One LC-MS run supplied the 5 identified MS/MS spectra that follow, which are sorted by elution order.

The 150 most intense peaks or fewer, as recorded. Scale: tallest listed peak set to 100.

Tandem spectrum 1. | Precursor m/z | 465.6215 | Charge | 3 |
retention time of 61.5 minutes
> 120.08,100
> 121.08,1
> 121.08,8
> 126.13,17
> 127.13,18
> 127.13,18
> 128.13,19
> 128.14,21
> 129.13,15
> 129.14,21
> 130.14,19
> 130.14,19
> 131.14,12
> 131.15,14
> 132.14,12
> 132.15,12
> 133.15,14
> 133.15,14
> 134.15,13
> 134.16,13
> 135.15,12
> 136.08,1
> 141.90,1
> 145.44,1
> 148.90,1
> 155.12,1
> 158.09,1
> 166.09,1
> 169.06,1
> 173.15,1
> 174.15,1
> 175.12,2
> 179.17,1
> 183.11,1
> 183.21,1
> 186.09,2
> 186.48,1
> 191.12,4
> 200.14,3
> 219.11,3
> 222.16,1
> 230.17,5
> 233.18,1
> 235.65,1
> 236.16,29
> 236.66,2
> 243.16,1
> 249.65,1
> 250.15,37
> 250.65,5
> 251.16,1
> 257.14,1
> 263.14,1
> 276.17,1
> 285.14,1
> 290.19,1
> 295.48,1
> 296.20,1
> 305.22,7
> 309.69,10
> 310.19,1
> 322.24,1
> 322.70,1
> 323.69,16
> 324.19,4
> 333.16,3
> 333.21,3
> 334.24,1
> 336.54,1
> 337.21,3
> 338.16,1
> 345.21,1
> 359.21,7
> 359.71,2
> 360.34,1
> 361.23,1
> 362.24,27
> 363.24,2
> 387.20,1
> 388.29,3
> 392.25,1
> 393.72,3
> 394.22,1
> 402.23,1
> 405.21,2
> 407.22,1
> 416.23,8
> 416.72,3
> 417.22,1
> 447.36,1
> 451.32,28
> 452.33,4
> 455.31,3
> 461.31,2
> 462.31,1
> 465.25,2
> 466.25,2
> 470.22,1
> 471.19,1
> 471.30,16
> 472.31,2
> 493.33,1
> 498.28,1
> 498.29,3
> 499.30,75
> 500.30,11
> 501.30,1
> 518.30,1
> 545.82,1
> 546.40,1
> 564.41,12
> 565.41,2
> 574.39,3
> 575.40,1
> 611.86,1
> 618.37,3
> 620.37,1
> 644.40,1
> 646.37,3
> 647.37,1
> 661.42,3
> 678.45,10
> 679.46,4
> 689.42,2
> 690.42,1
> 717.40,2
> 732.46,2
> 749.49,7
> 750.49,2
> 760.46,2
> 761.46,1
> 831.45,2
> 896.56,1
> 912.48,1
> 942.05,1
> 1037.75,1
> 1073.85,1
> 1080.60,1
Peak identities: y1 +K[TMTpro] at 451.32; y2 +L at 564.41; y3 +N at 678.45; y4 +A at 749.49; y5 +F at 896.56; y6^3 +H at 345.21; b1 +[TMTpro]-G at 362.24; b2 +H at 499.30; b2^2 at 250.15; b3 +F at 646.37; b3^2 at 323.69; b4 +A at 717.40; b4^2 at 359.21; b5 +N at 831.45; b5^2 at 416.23; y2-H2O at 546.40; y3-NH3 at 661.42; y4-NH3 at 732.46; b5-H2O^2 at 407.22; a1 at 334.24; a2 at 471.30; a3 at 618.37; internal AN-CO at 158.09; internal AN at 186.09; internal FA-CO at 191.12; internal FA at 219.11; internal HF-CO at 257.14; internal HF at 285.14; internal FAN at 333.16; internal HFAN at 470.22; F immonium at 120.08; tag ion at 305.22; reporter ion at 126.13; reporter ion at 127.13; reporter ion at 127.13; reporter ion at 128.13; reporter ion at 128.14; reporter ion at 129.13; reporter ion at 129.14; reporter ion at 130.14; reporter ion at 130.14; reporter ion at 131.14; reporter ion at 131.15; reporter ion at 132.14; reporter ion at 132.15; reporter ion at 133.15; reporter ion at 133.15; reporter ion at 134.15; reporter ion at 134.16; reporter ion at 135.15; F immonium+i at 121.08; b2^2+i at 250.65; b2^2+2i at 251.16; b3^2+i at 324.19; b4^2+i at 359.71; b1+i at 363.24; y1+i at 452.33; a2+i at 472.31; b2+i at 500.30; b2+2i at 501.30; y2+i at 565.41; b3+i at 647.37; y3+i at 679.46; y4+i at 750.49
Top candidate: [TMTpro]-GHFANLK[TMTpro] (99%)
Modifications: a TMTpro tag on the N-terminus and a TMTpro tag on K7
Matched intensity: 85%
Backbone bonds with an ion: 6 of 6
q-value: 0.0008
Stretches of unproven order: none

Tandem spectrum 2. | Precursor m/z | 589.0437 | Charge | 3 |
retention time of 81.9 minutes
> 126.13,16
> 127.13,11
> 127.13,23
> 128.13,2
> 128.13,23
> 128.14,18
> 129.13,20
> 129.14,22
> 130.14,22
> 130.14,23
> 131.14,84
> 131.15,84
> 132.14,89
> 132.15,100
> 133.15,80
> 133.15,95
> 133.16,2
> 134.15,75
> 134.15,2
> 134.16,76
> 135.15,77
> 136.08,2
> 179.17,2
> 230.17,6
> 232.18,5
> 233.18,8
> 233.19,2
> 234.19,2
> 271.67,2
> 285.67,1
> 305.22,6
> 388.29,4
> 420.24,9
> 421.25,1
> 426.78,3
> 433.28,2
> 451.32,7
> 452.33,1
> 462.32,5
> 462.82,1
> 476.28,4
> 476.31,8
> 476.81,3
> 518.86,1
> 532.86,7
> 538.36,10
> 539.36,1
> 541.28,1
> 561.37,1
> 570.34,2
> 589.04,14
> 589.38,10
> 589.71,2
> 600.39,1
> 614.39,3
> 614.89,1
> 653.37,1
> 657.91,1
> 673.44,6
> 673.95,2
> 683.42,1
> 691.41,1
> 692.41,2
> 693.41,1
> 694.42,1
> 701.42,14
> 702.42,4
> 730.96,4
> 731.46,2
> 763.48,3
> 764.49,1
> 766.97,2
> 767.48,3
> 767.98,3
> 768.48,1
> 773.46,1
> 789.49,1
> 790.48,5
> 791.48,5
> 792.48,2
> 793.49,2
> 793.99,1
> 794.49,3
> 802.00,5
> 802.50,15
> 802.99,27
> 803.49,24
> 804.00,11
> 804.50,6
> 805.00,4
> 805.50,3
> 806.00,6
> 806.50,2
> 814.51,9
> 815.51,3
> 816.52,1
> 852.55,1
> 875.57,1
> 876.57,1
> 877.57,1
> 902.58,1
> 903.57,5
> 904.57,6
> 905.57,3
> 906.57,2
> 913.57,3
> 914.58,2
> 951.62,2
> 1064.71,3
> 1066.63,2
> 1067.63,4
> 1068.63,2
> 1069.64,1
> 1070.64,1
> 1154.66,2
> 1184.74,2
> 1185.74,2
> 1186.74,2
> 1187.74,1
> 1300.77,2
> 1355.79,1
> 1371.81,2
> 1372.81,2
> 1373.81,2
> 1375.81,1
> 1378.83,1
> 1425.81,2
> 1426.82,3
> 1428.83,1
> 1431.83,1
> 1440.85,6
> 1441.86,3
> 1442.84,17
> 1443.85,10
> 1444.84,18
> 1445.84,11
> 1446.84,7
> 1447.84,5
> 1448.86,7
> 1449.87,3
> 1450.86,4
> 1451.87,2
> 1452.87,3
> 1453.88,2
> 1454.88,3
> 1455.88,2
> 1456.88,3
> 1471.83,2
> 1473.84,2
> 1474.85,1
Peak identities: y1 +K[TMTpro] at 451.32; y2 +S at 538.36; y3 +Y at 701.42; y4 +I at 814.51; y5 +V at 913.57; y6^2 +K[TMTpro] at 673.44; b1 +[TMTpro]-D at 420.24; b2 +K[TMTpro] at 852.55; b2^2 at 426.78; b3 +V at 951.62; b3^2 at 476.31; b4 +I at 1064.71; b4^2 at 532.86; b5^2 +Y at 614.39; b6^2 +S at 657.91; p^3 at 589.04; Y immonium at 136.08; tag ion at 305.22; reporter ion at 126.13; reporter ion at 127.13; reporter ion at 127.13; reporter ion at 128.13; reporter ion at 128.13; reporter ion at 128.14; reporter ion at 129.13; reporter ion at 129.14; reporter ion at 130.14; reporter ion at 130.14; reporter ion at 131.14; reporter ion at 131.15; reporter ion at 132.14; reporter ion at 132.15; reporter ion at 133.15; reporter ion at 133.15; reporter ion at 133.16; reporter ion at 134.15; reporter ion at 134.15; reporter ion at 134.16; reporter ion at 135.15; b1+i at 421.25; y1+i at 452.33; b3^2+i at 476.81; y2+i at 539.36; p^3+i at 589.38; p^3+2i at 589.71; b5^2+i at 614.89; y6^2+i at 673.95; y3+i at 702.42; y4+i at 815.51; y4+2i at 816.52; y5+i at 914.58
Top candidate: [TMTpro]-DK[TMTpro]VIYSK[TMTpro] (99%)
Modifications: a TMTpro tag on the N-terminus, a TMTpro tag on K2 and a TMTpro tag on K7
Matched intensity: 74%
Backbone bonds with an ion: 6 of 6
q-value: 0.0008
Stretches of unproven order: none

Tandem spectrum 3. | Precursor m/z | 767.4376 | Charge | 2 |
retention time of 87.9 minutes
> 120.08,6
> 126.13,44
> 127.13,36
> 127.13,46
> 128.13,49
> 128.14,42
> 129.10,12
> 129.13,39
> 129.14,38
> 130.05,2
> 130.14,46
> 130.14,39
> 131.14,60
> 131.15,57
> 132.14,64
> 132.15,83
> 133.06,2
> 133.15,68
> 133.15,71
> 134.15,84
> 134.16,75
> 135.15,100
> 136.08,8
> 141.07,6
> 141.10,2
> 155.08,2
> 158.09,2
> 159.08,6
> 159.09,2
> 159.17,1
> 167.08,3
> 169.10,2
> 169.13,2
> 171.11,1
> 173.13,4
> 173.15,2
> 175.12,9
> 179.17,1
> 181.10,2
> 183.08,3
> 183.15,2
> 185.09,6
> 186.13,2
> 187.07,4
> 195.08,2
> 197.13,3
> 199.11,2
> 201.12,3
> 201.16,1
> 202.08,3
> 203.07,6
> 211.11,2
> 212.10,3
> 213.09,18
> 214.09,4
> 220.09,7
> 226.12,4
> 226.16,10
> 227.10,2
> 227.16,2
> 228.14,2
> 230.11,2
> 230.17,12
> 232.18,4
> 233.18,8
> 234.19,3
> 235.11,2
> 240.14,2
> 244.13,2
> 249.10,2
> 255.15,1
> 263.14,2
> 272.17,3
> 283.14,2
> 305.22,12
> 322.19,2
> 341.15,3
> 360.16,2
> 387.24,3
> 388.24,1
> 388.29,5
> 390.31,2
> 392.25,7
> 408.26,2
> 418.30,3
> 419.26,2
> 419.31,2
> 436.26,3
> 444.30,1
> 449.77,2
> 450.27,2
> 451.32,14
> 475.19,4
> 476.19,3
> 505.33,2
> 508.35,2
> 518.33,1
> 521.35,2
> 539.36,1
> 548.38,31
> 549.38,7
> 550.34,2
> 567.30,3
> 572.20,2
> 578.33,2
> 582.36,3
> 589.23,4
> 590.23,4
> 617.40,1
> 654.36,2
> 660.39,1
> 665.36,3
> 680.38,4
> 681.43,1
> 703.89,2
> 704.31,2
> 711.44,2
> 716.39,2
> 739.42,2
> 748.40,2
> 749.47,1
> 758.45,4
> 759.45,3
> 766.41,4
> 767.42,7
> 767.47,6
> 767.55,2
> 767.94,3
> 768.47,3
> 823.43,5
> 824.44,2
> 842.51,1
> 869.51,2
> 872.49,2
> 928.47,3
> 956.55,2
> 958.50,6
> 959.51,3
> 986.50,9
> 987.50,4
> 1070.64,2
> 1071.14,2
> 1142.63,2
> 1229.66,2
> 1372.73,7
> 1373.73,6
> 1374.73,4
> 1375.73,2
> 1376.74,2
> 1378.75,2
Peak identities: y1 +K[TMTpro] at 451.32; y2 +P at 548.38; y3 +Y at 711.44; y5 +TG at 869.51; y6 +S at 956.55; y7 +W at 1142.63; b1 +[TMTpro]-S at 392.25; b2 +W at 578.33; b3 +S at 665.36; b5 +TG at 823.43; b6 +Y at 986.50; b4-H2O at 748.40; a2 at 550.34; a6 at 958.50; Y immonium at 136.08; W immonium at 159.09; tag ion at 305.22; reporter ion at 126.13; reporter ion at 127.13; reporter ion at 127.13; reporter ion at 128.13; reporter ion at 128.14; reporter ion at 129.13; reporter ion at 129.14; reporter ion at 130.14; reporter ion at 130.14; reporter ion at 131.14; reporter ion at 131.15; reporter ion at 132.14; reporter ion at 132.15; reporter ion at 133.15; reporter ion at 133.15; reporter ion at 134.15; reporter ion at 134.16; reporter ion at 135.15; y2+i at 549.38; b5+i at 824.44; a6+i at 959.51; b6+i at 987.50
Top candidate: [TMTpro]-SWSTGYPK[TMTpro] (95%)
Modifications: a TMTpro tag on the N-terminus and a TMTpro tag on K8
Matched intensity: 77%
Backbone bonds with an ion: 6 of 7
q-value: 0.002
Stretches of unproven order: T4-G5

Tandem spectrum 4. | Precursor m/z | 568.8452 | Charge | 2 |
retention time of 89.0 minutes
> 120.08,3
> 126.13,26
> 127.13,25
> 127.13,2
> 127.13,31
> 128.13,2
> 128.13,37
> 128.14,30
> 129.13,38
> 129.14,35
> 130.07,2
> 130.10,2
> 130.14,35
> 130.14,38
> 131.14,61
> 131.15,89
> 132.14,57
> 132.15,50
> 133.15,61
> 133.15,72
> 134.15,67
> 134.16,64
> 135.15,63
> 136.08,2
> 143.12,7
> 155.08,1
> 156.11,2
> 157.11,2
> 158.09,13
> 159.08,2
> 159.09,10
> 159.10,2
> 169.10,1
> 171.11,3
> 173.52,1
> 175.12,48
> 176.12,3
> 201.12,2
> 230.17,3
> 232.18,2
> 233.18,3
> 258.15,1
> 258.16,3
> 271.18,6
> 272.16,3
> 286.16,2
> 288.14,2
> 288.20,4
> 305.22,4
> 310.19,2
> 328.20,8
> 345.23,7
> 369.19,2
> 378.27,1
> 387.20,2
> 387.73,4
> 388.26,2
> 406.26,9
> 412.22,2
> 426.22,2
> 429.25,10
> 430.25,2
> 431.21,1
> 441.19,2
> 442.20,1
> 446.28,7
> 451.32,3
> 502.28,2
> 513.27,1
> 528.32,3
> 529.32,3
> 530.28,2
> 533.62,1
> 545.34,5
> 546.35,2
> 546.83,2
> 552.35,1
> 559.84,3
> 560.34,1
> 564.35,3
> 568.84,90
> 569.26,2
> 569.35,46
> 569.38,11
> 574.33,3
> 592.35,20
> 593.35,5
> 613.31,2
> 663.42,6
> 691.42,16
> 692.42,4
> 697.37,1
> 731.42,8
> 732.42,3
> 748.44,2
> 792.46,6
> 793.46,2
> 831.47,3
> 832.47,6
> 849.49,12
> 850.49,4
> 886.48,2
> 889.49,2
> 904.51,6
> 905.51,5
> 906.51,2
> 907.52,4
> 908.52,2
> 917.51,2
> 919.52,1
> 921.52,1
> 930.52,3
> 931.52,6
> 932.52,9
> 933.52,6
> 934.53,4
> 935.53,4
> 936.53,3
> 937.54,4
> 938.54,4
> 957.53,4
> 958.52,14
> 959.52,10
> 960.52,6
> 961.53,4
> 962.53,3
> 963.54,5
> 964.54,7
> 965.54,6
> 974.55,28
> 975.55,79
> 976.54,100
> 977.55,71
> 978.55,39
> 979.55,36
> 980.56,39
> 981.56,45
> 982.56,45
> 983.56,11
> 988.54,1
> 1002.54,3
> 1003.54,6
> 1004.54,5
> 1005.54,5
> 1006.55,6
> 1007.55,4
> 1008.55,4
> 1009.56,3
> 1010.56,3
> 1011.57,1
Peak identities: y1 +R at 175.12; y2 +L at 288.20; y3 +G at 345.23; y4 +T at 446.28; y5 +V at 545.34; y6 +W at 731.42; b1 +[TMTpro]-T at 406.26; b2 +W at 592.35; b3 +V at 691.42; b4 +T at 792.46; b5 +G at 849.49; y1-H2O at 157.11; y1-NH3 at 158.09; y2-NH3 at 271.18; y3-NH3 at 328.20; y4-NH3 at 429.25; y5-NH3 at 528.32; b2-H2O at 574.33; b5-H2O at 831.47; a1 at 378.27; a2 at 564.35; a3 at 663.42; p-H2O^2 at 559.84; p^2 at 568.84; internal VTG at 258.15; internal TGL at 272.16; internal WVT-H2O at 369.19; internal WVT at 387.20; W immonium at 159.09; tag ion at 305.22; reporter ion at 126.13; reporter ion at 127.13; reporter ion at 127.13; reporter ion at 127.13; reporter ion at 128.13; reporter ion at 128.13; reporter ion at 128.14; reporter ion at 129.13; reporter ion at 129.14; reporter ion at 130.14; reporter ion at 130.14; reporter ion at 131.14; reporter ion at 131.15; reporter ion at 132.14; reporter ion at 132.15; reporter ion at 133.15; reporter ion at 133.15; reporter ion at 134.15; reporter ion at 134.16; reporter ion at 135.15; y1-NH3+i at 159.10; y1+i at 176.12; y4-NH3+i at 430.25; y5+i at 546.35; p-H2O^2+i at 560.34; p^2+i at 569.35; b2+i at 593.35; b3+i at 692.42; y6+i at 732.42; b4+i at 793.46; b5+i at 850.49
Top candidate: [TMTpro]-TWVTGLR (99%)
Modifications: a TMTpro tag on the N-terminus
Matched intensity: 63%
Backbone bonds with an ion: 6 of 6
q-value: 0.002
Stretches of unproven order: none

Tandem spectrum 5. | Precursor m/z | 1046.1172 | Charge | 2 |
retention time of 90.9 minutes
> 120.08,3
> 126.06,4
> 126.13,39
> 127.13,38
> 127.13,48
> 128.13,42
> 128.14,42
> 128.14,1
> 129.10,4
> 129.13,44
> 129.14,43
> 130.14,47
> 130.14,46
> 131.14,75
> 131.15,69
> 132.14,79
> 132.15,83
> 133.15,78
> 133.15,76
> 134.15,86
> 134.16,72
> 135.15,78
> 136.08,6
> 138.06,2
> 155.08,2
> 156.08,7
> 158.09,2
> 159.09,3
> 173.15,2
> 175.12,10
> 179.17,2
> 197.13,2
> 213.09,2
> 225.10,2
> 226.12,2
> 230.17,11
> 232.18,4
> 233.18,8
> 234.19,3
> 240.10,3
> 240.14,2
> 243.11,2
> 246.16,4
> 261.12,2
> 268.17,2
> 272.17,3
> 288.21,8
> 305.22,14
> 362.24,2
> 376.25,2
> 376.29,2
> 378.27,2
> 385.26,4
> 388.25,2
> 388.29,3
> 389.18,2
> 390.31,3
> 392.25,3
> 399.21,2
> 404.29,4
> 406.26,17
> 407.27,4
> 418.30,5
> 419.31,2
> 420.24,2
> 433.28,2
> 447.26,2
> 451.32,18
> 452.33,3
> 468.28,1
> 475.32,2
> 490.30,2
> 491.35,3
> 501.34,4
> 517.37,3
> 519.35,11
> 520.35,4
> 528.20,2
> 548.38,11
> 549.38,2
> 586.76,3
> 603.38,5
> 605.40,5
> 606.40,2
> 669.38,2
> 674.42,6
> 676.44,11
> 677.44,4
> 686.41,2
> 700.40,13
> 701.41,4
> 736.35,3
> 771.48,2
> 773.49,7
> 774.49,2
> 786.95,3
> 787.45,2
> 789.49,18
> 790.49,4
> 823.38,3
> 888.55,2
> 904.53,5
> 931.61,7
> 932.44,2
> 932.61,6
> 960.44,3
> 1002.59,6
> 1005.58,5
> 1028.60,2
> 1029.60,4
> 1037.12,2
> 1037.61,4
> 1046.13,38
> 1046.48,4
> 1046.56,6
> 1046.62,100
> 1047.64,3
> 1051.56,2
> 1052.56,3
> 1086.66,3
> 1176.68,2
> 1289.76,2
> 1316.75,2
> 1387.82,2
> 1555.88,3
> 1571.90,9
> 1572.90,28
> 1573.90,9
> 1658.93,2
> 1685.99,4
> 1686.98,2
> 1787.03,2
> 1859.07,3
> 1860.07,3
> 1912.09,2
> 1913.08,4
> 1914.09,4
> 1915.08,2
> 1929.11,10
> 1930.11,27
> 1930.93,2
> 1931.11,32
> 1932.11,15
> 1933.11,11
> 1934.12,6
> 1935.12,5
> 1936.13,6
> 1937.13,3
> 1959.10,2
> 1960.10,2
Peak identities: y1 +K[TMTpro] at 451.32; y2 +P at 548.38; y5 +PGS at 789.49; y6 +V at 888.55; y8 +PT at 1086.66; b1 +[TMTpro]-Q at 433.28; b2 +G at 490.30; b3 +I at 603.38; b4 +A at 674.42; b5 +V at 773.49; b6 +M at 904.53; b7 +T at 1005.58; y5-H2O at 771.48; y11-H2O^2 at 700.40; p-H2O^2 at 1037.12; p-NH3^2 at 1037.61; tag ion at 305.22; reporter ion at 126.13; reporter ion at 127.13; reporter ion at 127.13; reporter ion at 128.13; reporter ion at 128.14; reporter ion at 128.14; reporter ion at 129.13; reporter ion at 129.14; reporter ion at 130.14; reporter ion at 130.14; reporter ion at 131.14; reporter ion at 131.15; reporter ion at 132.14; reporter ion at 132.15; reporter ion at 133.15; reporter ion at 133.15; reporter ion at 134.15; reporter ion at 134.16; reporter ion at 135.15; y1+i at 452.33; y2+i at 549.38; b5+i at 774.49; y5+i at 790.49
Top candidate: [TMTpro]-QGIAVMTPTVPGSPK[TMTpro] (98%)
Modifications: a TMTpro tag on the N-terminus and a TMTpro tag on K15
Matched intensity: 66%
Backbone bonds with an ion: 11 of 14
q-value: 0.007
Stretches of unproven order: P8-T9, P11-S13

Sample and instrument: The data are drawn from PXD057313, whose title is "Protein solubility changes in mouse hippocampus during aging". This one is from Mus musculus. The study examines how protein solubility changes in the mouse hippocampus during aging, profiling soluble and insoluble protein fractions. Samples from different ages and fractions were labelled with 18-plex TMT, pooled, and fractionated by basic pH reverse phase chromatography, so each run holds all conditions. Sample details: run type: fraction series; material: hippocampus; fraction: 11. Digestion was done with trypsin. Instrument used: Orbitrap Exploris 480. Fragmentation used: HCD.